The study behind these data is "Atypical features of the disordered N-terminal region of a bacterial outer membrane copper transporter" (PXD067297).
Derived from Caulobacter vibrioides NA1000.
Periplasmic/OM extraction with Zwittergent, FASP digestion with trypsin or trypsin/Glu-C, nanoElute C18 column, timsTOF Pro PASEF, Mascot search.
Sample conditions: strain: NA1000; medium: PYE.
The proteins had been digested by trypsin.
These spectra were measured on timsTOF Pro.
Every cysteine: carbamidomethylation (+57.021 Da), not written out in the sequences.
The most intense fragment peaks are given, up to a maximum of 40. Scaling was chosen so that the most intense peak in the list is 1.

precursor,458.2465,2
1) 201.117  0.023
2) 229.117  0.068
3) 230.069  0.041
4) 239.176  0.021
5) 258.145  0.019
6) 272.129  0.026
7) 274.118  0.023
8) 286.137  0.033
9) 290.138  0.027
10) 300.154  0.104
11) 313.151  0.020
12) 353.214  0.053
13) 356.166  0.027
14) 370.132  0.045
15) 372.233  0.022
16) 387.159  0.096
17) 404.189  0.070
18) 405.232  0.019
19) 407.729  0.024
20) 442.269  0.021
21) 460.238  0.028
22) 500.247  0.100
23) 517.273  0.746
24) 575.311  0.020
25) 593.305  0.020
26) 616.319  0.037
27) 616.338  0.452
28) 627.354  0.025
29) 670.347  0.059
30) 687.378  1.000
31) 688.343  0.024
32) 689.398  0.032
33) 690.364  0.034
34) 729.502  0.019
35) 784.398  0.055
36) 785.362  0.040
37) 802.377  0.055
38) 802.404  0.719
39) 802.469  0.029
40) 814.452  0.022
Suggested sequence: IDAVLNDR
Assignment confidence: very high
Modified residues: none
Precursor error: -4.0 ppm
Intensity explained: 81%
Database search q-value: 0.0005
Species: Caulobacter vibrioides
Order not fixed by the main ion series: N6-R8
Annotation: 687.378 y6; 517.273 y4; 802.404 y7; 616.338 y5; 300.154 b3; 500.247 y4-17; 387.159 y3-17; 404.189 y3; 229.117 b2; 670.347 y6-17; 784.398 y7-18; 286.137 internal DAV